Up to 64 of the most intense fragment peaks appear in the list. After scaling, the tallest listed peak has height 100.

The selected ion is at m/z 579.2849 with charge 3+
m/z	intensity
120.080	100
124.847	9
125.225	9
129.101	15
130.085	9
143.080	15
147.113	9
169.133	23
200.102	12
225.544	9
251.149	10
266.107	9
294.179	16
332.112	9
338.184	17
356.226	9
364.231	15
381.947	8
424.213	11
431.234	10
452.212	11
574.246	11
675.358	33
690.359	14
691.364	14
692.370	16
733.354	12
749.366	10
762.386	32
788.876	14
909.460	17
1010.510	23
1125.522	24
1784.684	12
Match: AAQSGPVDTFSPFHFK
Confidence in the match: secure, 99%
Error: -2.1 ppm
Intensity explained: 63%
Cleavages seen: 10 of 15
Source protein: GTF3C1 extended winged-helix domain-containing protein (tftc-1, U4PBT1)
Position in protein: 67-82
Species: Caenorhabditis elegans
Stretches of unproven order: S4-V7, P12-F13
Peaks accounted for: imm(F) at 120.080; y5 at 675.358; y6 at 762.386; y9 at 1125.522; y8 at 1010.510; y5 2+ at 338.184; y7 at 909.460; y2 at 294.179; b2 at 143.080; y1-H2O at 129.101; y14-NH3 2+ at 788.876; y13 2+ at 733.354; AQ internal at 200.102; y3 at 431.234; y1 at 147.113; y1-NH3 at 130.085

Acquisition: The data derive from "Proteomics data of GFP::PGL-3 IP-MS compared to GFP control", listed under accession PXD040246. This sample is of Caenorhabditis elegans origin. Recorded for this sample: material: embryos; treatment: heat stress (26 °C); extract: GFP-Trap immunoprecipitation. For digestion, trypsin was used. MS2 spectra: HCD, acquired on Orbitrap Exploris 480.